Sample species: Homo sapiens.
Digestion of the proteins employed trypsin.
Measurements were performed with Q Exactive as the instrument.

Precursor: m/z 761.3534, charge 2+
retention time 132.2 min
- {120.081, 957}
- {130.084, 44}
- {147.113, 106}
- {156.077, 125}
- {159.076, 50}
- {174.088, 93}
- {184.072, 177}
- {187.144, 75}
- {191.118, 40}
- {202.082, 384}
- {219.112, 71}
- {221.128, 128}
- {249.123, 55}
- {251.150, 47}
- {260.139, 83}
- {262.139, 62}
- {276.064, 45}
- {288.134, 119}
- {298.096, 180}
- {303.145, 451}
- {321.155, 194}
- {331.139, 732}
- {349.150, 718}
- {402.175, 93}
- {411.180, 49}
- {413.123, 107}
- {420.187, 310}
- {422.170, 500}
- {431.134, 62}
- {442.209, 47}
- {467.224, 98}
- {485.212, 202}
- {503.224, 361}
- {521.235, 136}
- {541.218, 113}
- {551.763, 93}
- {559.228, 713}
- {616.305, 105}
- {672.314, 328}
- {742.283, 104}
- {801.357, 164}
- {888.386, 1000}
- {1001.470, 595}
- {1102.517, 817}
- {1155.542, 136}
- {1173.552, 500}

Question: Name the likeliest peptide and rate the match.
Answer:
  GTFSQLSELHC(cam)DK	very high, 99%

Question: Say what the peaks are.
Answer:
m/z 120.081: imm(F)
m/z 130.084: y(1)-NH3
m/z 147.113: y(1)
m/z 159.076: b(2)
m/z 221.128: int(TF-CO)
m/z 249.123: int(TF)
m/z 251.150: int(LH)
m/z 262.139: y(2)
m/z 276.064: int(C(cam)D)
m/z 288.134: b(3)-H2O
m/z 298.096: int(HC(cam))
m/z 411.180: int(LHC(cam))
m/z 413.123: int(HC(cam)D)
m/z 422.170: y(3)
m/z 467.224: int(SELH)
m/z 503.224: b(5)-H2O
m/z 521.235: b(5)
m/z 541.218: y(4)-H2O
m/z 559.228: y(4)
m/z 616.305: b(6)-H2O
m/z 672.314: y(5)
m/z 801.357: y(6)
m/z 888.386: y(7)
m/z 1001.470: y(8)

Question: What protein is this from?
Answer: Hemoglobin subunit delta (HBD, P02042), residues 84 to 96.